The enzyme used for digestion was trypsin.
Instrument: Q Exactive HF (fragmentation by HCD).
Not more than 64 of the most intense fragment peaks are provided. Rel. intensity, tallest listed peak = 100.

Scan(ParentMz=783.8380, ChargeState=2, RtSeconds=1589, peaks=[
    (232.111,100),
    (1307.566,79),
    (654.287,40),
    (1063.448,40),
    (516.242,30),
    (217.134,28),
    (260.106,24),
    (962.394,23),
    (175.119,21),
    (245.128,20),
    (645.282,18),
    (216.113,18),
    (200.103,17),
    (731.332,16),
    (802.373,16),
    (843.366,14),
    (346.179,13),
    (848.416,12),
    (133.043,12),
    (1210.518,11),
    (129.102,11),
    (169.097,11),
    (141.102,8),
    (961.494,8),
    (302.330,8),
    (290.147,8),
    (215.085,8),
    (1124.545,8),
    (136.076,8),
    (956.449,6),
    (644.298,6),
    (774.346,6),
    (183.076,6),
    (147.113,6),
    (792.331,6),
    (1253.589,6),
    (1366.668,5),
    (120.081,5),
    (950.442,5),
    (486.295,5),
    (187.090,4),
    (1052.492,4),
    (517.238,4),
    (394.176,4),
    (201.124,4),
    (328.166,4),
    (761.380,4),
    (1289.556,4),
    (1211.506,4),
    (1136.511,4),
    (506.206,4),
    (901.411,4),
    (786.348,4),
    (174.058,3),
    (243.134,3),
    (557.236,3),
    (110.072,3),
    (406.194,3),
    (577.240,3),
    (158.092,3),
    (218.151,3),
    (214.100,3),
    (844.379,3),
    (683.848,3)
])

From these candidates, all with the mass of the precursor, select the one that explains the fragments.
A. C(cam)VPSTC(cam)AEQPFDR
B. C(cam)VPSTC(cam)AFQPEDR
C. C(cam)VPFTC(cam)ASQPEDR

C fits best.

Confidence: 0.99
Labelled peaks: 120.081 (imm(F)), 133.043 (a1), 158.092 (y1-NH3), 175.119 (y1), 217.134 (int(PF-CO)), 232.111 (a2), 245.128 (int(PF)), 260.106 (b2), 290.147 (y2), 328.166 (int(PFT-H2O)), 346.179 (int(PFT)), 506.206 (int(PFTC(cam))), 516.242 (y4), 577.240 (int(PFTC(cam)A)), 644.298 (y5), 645.282 (y11-H2O++), 654.287 (y11++), 731.332 (y6), 802.373 (y7), 962.394 (y8), 1063.448 (y9), 1210.518 (y10), 1289.556 (y11-H2O), 1307.566 (y11)
Probably co-isolated: VSADGTGC(cam)ETC(cam)GAQIGGTAYC(cam)SK (3+, m/z 784.00): 147.113 (y1), 394.176 (y3), 557.236 (y4), 786.348 (y7), 843.366 (y8), 956.449 (y9)